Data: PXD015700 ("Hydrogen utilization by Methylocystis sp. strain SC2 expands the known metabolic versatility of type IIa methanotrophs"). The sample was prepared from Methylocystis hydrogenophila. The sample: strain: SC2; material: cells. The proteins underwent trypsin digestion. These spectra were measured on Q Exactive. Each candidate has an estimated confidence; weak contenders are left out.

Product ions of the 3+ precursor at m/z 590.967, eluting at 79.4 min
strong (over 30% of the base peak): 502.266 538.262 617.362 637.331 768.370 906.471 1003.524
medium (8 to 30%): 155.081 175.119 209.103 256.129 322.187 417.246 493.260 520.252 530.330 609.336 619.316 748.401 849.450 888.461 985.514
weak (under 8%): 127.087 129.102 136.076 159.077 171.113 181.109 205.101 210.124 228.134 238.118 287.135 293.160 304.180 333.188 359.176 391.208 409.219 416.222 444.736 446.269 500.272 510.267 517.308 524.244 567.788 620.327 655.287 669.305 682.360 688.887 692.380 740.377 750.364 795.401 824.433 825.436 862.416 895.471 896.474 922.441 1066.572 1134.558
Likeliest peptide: HALSEVMPGTMSLLER
Conf.: 0.99
Modifications: none
Chemical formula: C75H127N21O24S2
Theoretical neutral mass: 1769.8804 Da
Order not fixed by the main ion series: H1-A2, L14-E15
Annotated peaks: 127.087 is PG-CO internal | 155.081 is PG internal | 159.077 is GT internal | 175.119 is y1 | 181.109 is a2 | 209.103 is b2 | 238.118 is PGT-H2O internal | 256.129 is PGT internal | 287.135 is y2-NH3 | 304.180 is b3-H2O | 322.187 is b3 | 391.208 is b4-H2O | 409.219 is b4 | 416.222 is y7-H2O^2 | 417.246 is y3 | 444.736 is y8-H2O^2 | 493.260 is y9-H2O^2 | 502.266 is y9^2 | 510.267 is a5 | 520.252 is b5-H2O | 530.330 is y4 | 538.262 is b5 | 567.788 is y10^2 | 609.336 is a6 | 617.362 is y5 | 619.316 is b6-H2O | 637.331 is b6 | 740.377 is a7 | 748.401 is y6 | 750.364 is b7-H2O | 768.370 is b7 | 849.450 is y7 | 888.461 is y8-H2O | 906.471 is y8 | 922.441 is b9 | 985.514 is y9-H2O | 1003.524 is y9 | 1134.558 is y10